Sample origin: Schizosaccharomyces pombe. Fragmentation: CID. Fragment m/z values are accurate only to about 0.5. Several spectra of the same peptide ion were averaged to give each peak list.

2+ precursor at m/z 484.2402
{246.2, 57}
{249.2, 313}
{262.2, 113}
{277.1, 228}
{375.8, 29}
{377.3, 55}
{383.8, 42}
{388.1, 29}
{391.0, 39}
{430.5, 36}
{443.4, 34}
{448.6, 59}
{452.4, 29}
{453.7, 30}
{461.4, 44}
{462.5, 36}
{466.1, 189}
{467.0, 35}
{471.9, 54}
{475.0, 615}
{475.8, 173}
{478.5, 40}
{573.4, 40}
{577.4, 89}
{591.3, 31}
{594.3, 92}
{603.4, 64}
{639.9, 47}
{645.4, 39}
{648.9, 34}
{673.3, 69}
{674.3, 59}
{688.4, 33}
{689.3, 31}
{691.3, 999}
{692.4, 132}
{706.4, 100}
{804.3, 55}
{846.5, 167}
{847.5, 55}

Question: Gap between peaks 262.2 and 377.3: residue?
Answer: Measured gap 115.1 versus residue mass 115.0: a match to aspartate (D).

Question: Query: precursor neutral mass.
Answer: Neutral mass: 966.466 Da; formula: (m/z − 1.00728) × 2.

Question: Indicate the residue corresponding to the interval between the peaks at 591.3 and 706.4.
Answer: The separation is 115.1, consistent with aspartate (D) at residue mass 115.0.

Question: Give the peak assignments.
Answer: 262.2 [y2] | 377.3 [y3] | 577.4 [y5] | 691.3 [y6] | 277.1 [b2] | 591.3 [b5] | 706.4 [b6] | 673.3 [y6-H2O] | 573.4 [b5-H2O] | 688.4 [b6-H2O] | 249.2 [a2] | 475.0 [parent-H2O^2] | 692.4 [y6 iso1]

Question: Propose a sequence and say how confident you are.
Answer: YLNTVDDK
How sure: 0.99

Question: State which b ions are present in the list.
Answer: b2, b5 and b6.